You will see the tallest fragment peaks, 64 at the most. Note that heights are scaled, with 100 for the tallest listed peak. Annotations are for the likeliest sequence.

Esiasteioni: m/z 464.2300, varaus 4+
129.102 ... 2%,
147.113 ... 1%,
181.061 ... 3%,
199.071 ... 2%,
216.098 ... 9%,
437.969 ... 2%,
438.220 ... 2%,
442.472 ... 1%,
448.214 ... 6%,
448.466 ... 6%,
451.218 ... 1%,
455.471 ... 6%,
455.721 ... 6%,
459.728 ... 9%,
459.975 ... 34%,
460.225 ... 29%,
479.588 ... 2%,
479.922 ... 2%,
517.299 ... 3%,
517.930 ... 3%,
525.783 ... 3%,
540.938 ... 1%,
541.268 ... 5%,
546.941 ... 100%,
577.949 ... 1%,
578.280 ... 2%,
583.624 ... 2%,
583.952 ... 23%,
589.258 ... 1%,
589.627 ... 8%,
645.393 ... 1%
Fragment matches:
m/z 147.113: y1
m/z 517.299: y4
m/z 645.393: y5
m/z 525.783: y8 2+
m/z 479.588: y11 3+
m/z 517.930: y12 3+
m/z 546.941: y13 3+
m/z 589.627: y14 3+
m/z 442.472: y14 4+
m/z 216.098: b2
m/z 129.102: y1-H2O
m/z 199.071: b2-NH3
m/z 459.728: prec-H2O 4+
m/z 459.975: prec-NH3 4+
m/z 460.225: prec-NH3 4+ 13C
m/z 479.922: y11 3+ 13C
First choice: SQSDRTEYNQKLQEK
Probability correct: 0.99
Modified residues: none
Molecular formula: C76H124N24O30
Precursor error: -0.3 ppm
Share of listed intensity explained: 75%
Precursor neutral mass: 1852.891 Da
Order taken from the database: R5-E7, Y8-Q10, L12-E14

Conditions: Sample details: run type: standard. Peptides were fragmented with HCD. Sample: chemically synthesised peptides.